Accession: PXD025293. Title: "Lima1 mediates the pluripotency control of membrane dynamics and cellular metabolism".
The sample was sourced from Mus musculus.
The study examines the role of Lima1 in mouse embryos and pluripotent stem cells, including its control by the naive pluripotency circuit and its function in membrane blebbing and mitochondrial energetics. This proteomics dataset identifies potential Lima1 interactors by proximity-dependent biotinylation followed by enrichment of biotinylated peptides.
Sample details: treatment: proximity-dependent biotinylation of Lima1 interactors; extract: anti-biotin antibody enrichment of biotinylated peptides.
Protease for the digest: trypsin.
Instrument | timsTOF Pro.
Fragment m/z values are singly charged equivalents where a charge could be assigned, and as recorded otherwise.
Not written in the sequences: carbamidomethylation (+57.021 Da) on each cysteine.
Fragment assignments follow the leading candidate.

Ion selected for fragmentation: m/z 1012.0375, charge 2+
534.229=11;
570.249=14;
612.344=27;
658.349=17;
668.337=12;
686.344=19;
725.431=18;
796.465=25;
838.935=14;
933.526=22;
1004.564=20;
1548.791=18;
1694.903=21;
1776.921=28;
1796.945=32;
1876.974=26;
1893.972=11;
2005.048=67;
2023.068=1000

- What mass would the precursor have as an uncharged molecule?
  2022.060 Da, i.e. (m/z − 1.00728) × 2.

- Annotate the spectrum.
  [(570.249, "b7-NH3"), (612.344, "y5"), (658.349, "a8"), (668.337, "b8-H2O"), (686.344, "b8"), (725.431, "y6"), (796.465, "y7"), (838.935, "b17++"), (933.526, "y8"), (1004.564, "y9"), (1548.791, "b16"), (1694.903, "y16"), (1876.974, "b19"), (2023.068, "parent")]

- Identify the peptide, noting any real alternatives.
  AGVTSGNVGYLAHAIHQVTK
P(correct): 0.99